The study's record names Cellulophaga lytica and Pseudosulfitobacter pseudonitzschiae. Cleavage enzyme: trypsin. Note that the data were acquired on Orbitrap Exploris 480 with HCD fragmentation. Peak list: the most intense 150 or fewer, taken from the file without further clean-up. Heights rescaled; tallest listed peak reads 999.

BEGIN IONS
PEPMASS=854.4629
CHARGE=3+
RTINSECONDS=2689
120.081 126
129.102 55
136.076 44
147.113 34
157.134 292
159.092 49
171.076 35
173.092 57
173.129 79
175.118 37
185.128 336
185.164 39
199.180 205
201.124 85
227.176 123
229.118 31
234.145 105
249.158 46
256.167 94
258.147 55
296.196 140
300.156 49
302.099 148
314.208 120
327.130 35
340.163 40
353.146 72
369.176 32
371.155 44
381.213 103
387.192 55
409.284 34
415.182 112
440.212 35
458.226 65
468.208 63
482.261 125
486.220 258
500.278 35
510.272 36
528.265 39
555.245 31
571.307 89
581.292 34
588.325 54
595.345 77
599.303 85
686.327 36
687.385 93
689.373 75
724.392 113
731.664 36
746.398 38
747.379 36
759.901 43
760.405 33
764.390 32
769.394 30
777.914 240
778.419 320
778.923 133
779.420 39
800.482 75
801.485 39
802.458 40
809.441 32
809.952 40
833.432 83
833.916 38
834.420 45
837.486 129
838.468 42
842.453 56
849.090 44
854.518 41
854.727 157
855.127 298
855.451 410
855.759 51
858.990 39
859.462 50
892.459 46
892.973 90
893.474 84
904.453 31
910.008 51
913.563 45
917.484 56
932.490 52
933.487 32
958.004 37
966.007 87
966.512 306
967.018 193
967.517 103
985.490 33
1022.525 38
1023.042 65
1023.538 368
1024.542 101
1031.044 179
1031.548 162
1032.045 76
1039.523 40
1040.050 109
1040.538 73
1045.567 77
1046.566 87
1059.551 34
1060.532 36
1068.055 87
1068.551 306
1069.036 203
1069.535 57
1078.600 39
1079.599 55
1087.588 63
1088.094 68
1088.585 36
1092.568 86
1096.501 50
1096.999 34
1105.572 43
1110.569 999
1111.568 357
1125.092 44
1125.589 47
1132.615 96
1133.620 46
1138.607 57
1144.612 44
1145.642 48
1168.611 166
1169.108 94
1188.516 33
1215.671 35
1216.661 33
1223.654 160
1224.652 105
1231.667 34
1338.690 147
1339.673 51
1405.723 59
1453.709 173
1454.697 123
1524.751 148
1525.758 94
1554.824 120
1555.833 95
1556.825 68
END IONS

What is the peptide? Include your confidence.
  LLSIGFFTQPNQAVIWRGPMASK	confident

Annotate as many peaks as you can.
147.113: y1; 234.145: y2; 746.398: y7; 932.490: y8; 1045.567: y9; 1144.612: y10; 1215.671: y11; 1554.824: y14; 777.914: y14^2; 892.459: y16^2; 966.007: y17^2; 1039.523: y18^2; 1068.055: y19^2; 227.176: b2; 314.208: b3; 129.102: y1-H2O; 458.226: y8-NH3^2; 769.394: y14-NH3^2; 833.432: y15-NH3^2; 1031.044: y18-NH3^2; 1059.551: y19-NH3^2; 296.196: b3-H2O; 409.284: b4-H2O; 1087.588: b10-NH3; 199.180: a2; 120.081: Imm-F; 159.092: Imm-W; 778.419: y14^2 isotope; 778.923: y14^2 2nd isotope; 779.420: y14^2 3rd isotope; 933.487: y8 isotope; 1031.548: y18-NH3^2 isotope; 1032.045: y18-NH3^2 2nd isotope; 1046.566: y9 isotope; 1088.585: b10-NH3 isotope; 1555.833: y14 isotope; 1556.825: y14 2nd isotope
Apparently also in the isolation window: ALADDISGEIELTFSK [z=2] - 185.128: b2; 256.167: b3; 381.213: y3; 482.261: y4; 486.220: b5; 595.345: y5; 599.303: b6; 724.392: y6; 966.512: y8; 985.490: b10; 1023.538: y9; 1110.569: y10; 1223.654: y11; 1338.690: y12; 1453.709: y13; 1524.751: y14